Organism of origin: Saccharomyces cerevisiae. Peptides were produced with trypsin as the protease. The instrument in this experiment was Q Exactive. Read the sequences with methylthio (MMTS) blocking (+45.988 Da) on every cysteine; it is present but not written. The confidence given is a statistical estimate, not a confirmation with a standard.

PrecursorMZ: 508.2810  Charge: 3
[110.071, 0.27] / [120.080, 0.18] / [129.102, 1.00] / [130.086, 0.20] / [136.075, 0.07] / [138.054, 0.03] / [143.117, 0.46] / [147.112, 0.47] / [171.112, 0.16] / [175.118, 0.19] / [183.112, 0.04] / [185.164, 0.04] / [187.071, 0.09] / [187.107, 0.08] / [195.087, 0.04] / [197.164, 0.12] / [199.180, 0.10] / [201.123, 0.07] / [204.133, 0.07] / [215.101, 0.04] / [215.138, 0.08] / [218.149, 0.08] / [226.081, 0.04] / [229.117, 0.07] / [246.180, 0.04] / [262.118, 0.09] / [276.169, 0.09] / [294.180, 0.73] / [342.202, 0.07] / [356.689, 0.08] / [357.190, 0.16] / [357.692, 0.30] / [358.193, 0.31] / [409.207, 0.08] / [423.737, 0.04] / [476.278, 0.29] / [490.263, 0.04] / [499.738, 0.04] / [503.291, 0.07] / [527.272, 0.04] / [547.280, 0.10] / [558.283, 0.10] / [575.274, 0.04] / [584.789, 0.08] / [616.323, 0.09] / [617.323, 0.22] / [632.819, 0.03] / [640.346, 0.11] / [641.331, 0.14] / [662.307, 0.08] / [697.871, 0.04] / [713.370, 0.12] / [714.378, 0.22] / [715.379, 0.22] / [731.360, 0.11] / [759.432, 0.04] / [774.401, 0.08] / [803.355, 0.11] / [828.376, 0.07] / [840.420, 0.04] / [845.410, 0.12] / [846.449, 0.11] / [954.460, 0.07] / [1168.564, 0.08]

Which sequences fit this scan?
KIIDVNAEHNNKK
Estimated confidence: very strong, 99%
Runners-up: nothing close

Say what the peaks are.
y1-18: 129.10
y1: 147.11
immonium H: 110.07
y1-17: 130.09
y11(2+): 641.33
y5: 640.35
y10(2+): 584.79
y10: 1168.56
b6(2+): 342.20
y4: 503.29
y8: 954.46
y12(2+): 697.87
y9(2+): 527.27
y7: 840.42
y11-17(2+): 632.82